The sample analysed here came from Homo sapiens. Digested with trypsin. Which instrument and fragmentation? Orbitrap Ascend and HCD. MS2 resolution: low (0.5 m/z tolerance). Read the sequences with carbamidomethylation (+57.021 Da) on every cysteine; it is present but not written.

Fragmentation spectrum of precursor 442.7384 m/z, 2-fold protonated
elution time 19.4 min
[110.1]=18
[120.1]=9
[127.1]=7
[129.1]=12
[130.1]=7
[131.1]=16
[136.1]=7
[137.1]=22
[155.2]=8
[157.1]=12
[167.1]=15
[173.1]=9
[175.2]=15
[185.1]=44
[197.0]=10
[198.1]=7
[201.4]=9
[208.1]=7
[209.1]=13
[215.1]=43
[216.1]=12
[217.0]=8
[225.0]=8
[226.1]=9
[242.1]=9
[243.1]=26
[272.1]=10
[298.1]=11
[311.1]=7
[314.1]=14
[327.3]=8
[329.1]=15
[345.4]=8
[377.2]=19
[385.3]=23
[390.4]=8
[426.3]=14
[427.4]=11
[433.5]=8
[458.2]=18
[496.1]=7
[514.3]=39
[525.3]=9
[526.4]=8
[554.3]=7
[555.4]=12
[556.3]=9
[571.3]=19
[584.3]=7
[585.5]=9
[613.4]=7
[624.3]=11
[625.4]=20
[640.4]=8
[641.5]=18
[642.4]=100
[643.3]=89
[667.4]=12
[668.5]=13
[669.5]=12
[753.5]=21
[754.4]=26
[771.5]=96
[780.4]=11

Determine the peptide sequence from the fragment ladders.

Precursor at m/z 442.7384 and 2+, hence neutral mass 883.462 Da.

The y series is read from the C-terminus and starts from water plus a proton (19.018):
y? 185.1: +166.1 = a gap that this step does not resolve
y? 272.1: +87.0 = S
y? 329.1: +57.0 = G
y? 458.2: +129.1 = E
y? 571.3: +113.1 = L/I
y? 642.4: +71.1 = A
y? 771.5: +129.1 = E
Taking the last y ion from MH+ leaves 113.0 = L/I

For the b series, read from the N-terminus and start from a proton (1.007):
b2 243.1: +242.1 = a gap that may be E + L/I, or K/Q + N (this step gives no order)
b3 314.1: +71.0 = A
b? 613.4: +299.3 = a gap that may be L/I + W (this step gives no order)
Mass difference, last b ion to MH+ minus H2O: 253.1 = a gap that may be P + R (this step gives no order)

Sequence with mass gaps: LEALEGS[166.1]. Mass does not tell L from I, so L stands for either.

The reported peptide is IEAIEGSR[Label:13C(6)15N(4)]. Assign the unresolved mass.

166.1 Da is R[Label:13C(6)15N(4)], whose residues add up to 166.109.
The peptide's calculated mass is 883.464 Da.

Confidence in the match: very strong
Labelled peaks: y1-H2O (167.1), y1 (185.1), a2 (215.1), b2-H2O (225.0), b2 (243.1), y2 (272.1), y3-H2O (311.1), b3 (314.1), y3 (329.1), y4 (458.2), y5-NH3 (554.3), y5 (571.3), b6 (613.4), y6-H2O (624.3), y6-NH3 (625.4), y6 (642.4), y7 (771.5)